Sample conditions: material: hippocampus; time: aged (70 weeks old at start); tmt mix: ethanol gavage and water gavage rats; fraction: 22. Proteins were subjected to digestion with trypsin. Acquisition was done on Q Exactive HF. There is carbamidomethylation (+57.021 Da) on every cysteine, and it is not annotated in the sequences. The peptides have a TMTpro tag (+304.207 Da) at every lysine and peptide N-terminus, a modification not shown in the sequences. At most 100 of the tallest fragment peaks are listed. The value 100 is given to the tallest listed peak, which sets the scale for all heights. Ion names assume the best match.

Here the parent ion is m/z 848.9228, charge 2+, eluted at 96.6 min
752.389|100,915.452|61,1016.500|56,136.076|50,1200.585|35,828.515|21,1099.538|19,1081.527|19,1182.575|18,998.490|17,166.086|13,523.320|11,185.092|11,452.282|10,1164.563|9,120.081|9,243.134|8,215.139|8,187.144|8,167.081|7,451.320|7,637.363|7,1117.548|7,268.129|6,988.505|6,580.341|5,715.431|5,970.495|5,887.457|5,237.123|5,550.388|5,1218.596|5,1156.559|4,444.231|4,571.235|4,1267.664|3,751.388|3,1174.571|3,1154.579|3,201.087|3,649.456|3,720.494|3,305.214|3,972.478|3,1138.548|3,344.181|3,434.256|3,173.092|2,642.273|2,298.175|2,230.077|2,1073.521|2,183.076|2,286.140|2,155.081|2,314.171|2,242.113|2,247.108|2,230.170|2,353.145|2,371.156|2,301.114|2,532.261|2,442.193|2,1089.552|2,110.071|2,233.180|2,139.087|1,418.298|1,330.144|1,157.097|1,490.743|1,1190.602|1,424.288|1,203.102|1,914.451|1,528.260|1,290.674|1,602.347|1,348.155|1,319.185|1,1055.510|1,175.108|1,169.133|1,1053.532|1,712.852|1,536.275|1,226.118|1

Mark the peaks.
120.081,imm. F
136.076,imm. Y
166.086,y1
173.092,int. EA-CO
175.108,int. TT-CO
183.076,int. EA-H2O
185.092,int. TT-H2O
187.144,int. TL-CO
201.087,int. EA
203.102,int. TT
215.139,int. TL
230.077,int. GGD
237.123,y2
243.134,int. LE
301.114,int. AGGD
305.214,tag ion
314.171,int. LEA
344.181,int. TLE
348.155,y3-H2O
424.288,a1
452.282,b1
523.320,b2
580.341,b3
637.363,b4
752.389,b5
887.457,a6
915.452,b6
988.505,a7
998.490,b7-H2O
1016.500,b7
1089.552,a8
1099.538,b8-H2O
1117.548,b8
1190.602,a9
1200.585,b9-H2O
1218.596,b9

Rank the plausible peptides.
* FAGGDYTTTLEAF | 0.99

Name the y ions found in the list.
y1 and y2.

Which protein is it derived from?
Bifunctional glutamate/proline--tRNA ligase (Eprs1, A0A8I6GJ92), residues 1223 to 1235.